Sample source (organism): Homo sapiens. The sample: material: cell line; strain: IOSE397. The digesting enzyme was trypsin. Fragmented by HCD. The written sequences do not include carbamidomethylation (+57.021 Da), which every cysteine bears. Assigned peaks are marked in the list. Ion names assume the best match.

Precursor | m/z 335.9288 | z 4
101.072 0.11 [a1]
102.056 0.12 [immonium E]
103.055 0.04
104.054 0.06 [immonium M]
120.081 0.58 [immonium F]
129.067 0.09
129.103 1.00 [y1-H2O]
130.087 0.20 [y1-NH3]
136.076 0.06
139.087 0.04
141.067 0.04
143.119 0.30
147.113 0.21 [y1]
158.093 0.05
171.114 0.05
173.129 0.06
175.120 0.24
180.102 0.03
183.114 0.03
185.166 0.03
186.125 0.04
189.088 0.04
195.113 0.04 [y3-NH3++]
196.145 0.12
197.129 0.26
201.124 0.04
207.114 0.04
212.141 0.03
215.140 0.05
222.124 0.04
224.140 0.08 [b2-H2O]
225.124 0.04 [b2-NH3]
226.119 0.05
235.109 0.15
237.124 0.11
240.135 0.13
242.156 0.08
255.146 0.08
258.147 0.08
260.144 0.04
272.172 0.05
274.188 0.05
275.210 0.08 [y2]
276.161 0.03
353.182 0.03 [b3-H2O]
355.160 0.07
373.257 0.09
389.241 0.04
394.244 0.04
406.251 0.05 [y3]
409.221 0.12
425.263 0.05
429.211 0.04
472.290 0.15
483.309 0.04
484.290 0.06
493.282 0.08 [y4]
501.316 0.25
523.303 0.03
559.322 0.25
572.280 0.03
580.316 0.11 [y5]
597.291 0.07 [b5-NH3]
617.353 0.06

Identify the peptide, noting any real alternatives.
QLEKDFSSMKK
Probability: 0.99

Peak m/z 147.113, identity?
It is y1 at m/z 147.113: the last residue (K), charge 1+.

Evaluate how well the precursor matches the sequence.
With a calculated m/z of 335.9274, the error comes to +4.1 ppm.

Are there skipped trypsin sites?
2 altogether: after K4 and K10.

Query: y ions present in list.
y1, y2, y3, y4 and y5.